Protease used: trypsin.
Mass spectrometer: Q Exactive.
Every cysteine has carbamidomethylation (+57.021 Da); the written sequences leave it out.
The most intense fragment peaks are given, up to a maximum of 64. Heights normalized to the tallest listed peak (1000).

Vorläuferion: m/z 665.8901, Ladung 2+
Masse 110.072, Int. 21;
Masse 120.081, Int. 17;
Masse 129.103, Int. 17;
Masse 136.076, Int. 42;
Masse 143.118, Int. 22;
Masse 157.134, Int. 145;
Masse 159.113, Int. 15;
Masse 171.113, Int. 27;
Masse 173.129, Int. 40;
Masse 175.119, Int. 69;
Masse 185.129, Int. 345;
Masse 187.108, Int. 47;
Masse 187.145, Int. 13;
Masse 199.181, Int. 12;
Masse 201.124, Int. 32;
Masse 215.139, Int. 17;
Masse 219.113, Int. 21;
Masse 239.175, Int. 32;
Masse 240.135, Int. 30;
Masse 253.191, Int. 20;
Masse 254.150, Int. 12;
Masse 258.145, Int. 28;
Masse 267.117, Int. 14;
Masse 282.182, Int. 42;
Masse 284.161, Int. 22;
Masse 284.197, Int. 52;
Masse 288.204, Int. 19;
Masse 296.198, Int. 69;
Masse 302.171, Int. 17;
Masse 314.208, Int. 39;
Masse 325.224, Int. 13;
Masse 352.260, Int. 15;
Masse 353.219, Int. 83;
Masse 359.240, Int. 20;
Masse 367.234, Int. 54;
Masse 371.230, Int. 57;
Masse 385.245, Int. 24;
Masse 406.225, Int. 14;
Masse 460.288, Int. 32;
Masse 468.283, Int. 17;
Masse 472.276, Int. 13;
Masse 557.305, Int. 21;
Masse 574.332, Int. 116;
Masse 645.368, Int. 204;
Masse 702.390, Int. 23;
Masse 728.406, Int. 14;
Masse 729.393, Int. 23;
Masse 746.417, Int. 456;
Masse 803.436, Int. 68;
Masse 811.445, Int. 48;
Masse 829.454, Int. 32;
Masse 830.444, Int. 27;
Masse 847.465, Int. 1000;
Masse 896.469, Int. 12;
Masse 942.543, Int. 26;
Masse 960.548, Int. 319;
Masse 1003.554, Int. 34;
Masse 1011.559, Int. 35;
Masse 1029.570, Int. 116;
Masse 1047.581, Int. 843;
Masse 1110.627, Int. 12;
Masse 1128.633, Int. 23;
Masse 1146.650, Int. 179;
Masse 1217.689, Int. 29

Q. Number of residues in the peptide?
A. 13 residues.

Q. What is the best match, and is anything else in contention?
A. LAVSLTTANTALR
How sure: confident, 99%

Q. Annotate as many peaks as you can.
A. y1 (175.119), y2 (288.204), y3 (359.240), y4 (460.288), y5 (574.332), y6 (645.368), y7 (746.417), y8 (847.465), y9 (960.548), y10 (1047.581), y11 (1146.650), y12 (1217.689), b2 (185.129), b3 (284.197), b4 (371.230), y5-17 (557.305), y7-18 (728.406), y7-17 (729.393), y8-18 (829.454), y8-17 (830.444), y9-18 (942.543), y10-18 (1029.570), y11-18 (1128.633), b4-18 (353.219), a2 (157.134), int AV-28 (143.118), int VS-28 (159.113), int AV (171.113), int SL-28 (173.129), int VS (187.108), int LT-28 (187.145), int SL (201.124), int LT (215.139), int AVS-18 (240.135), int AVS (258.145), int SLT-18 (284.161), int SLT (302.171)

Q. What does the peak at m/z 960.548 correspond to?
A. Peak m/z 960.548 -> y9: the last 9 residues (LTTANTALR), charge 1+.

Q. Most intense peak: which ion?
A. Identity of m/z 847.465: y8 - the last 8 residues (TTANTALR), charge 1+.

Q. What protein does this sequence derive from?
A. Probable dual-specificity RNA methyltransferase RlmN (rlmN, A0A0B7GXB7, Treponema phagedenis), residues 220 to 232.

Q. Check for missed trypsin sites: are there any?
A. No missed cleavages.